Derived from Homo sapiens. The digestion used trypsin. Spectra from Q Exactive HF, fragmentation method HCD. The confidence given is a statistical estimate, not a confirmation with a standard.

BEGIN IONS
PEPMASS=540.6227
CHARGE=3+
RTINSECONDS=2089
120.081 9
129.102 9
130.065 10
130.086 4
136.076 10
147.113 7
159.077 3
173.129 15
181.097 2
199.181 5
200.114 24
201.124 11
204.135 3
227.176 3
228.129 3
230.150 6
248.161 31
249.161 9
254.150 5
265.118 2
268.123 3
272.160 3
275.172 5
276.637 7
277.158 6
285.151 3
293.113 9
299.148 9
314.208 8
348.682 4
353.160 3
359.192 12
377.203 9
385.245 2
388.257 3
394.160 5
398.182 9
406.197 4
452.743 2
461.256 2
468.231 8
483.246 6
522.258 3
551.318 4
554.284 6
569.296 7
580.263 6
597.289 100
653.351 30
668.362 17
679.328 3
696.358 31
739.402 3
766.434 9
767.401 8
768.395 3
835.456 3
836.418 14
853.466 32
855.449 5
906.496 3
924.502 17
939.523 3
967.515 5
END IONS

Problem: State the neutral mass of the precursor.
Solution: The neutral mass is 1618.846 Da, from (m/z − 1.00728) × 3.

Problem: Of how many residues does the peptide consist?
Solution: The peptide is 13 residues long.

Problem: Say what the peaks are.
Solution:
147.113: y1+
248.161: y2+
377.203: y3+
653.351: y5+
766.434: y6+
853.466: y7+
924.502: y8+
200.114: b1+
483.246: b3+
597.289: b4+
299.148: b4++
696.358: b5+
348.682: b5++
767.401: b6+
967.515: b8+
129.102: y1-H2O+
130.086: y1-NH3+
230.150: y2-H2O+
359.192: y3-H2O+
522.258: y4-H2O+
835.456: y7-H2O+
906.496: y8-H2O+
580.263: b4-NH3+
679.328: b5-NH3+
836.418: b7-H2O+
569.296: a4+
668.362: a5+
739.402: a6+
159.077: AS internal
173.129: SL-CO internal
199.181: LI-CO internal
201.124: SL internal
227.176: LI internal
254.150: ASL-H2O internal
265.118: YE-CO internal
272.160: ASL internal
293.113: YE internal
314.208: SLI internal
385.245: ASLI internal
394.160: YET internal
398.182: PWN internal
406.197: IYE internal
136.076: imm(Y)

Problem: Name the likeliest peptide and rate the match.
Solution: [+43.0058]-RPWNVASLIYETK
Conf.: 90%

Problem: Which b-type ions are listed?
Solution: b1, b3, b4, b5, b6 and b8.